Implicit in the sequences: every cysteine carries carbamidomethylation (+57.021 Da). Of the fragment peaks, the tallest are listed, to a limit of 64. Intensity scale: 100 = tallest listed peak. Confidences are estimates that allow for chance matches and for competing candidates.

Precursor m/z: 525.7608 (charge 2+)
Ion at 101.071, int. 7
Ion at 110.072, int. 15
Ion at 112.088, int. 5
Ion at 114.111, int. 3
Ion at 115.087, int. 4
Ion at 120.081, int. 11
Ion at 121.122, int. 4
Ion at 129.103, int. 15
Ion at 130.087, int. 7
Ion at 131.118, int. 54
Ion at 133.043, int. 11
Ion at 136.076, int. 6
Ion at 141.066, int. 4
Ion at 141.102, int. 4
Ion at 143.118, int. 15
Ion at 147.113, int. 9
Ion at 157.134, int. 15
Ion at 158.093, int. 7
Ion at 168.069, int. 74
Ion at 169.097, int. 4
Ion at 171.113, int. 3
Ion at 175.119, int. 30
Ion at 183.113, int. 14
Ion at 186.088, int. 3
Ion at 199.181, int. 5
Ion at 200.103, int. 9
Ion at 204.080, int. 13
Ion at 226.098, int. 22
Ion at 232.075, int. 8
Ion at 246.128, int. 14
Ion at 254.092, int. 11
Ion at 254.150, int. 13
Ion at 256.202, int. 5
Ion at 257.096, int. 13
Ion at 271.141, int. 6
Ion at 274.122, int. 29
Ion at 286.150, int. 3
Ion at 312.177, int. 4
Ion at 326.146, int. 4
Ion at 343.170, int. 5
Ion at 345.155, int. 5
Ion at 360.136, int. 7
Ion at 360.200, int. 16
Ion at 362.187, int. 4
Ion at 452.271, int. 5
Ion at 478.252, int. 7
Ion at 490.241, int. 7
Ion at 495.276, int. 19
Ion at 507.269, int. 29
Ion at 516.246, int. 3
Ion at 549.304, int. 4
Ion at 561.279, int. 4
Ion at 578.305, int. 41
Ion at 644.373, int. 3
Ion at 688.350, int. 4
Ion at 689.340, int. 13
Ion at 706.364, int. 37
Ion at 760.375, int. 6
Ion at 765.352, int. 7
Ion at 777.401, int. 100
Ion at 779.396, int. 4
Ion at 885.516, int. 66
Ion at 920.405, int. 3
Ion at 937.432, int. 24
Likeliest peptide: LCAQAFGQR
Assignment confidence: 0.99
Other contenders: n/a
PTMs: only the fixed ones; Error: -0.6 ppm; Bond coverage: 7 of 8; Source protein: Formimidoyltransferase-cyclodeaminase (FTCD, O95954); Neutral mass: 1049.507 Da; Order not fixed by the main ion series: G7-Q8
Peak assignments: y1 = 175.119 | y3 = 360.200 | y4 = 507.269 | y5 = 578.305 | y6 = 706.364 | y7 = 777.401 | y8 = 937.432 | b2 = 274.122 | b3 = 345.155 | y1-NH3 = 158.093 | y2-NH3 = 286.150 | y3-NH3 = 343.170 | y4-NH3 = 490.241 | y5-NH3 = 561.279 | y6-NH3 = 689.340 | y7-NH3 = 760.375 | y8-NH3 = 920.405 | a2 = 246.128 | int. GQ = 186.088 | int. AQ = 200.103 | int. CA-CO = 204.080 | int. CA = 232.075 | int. AQA = 271.141 | int. CAQ = 360.136 | immonium Q = 101.071 | immonium R-NH3 = 112.088 | immonium F = 120.081 | immonium C(cam) = 133.043

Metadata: Organism(s): Homo sapiens. The experiment used HCD for fragmentation.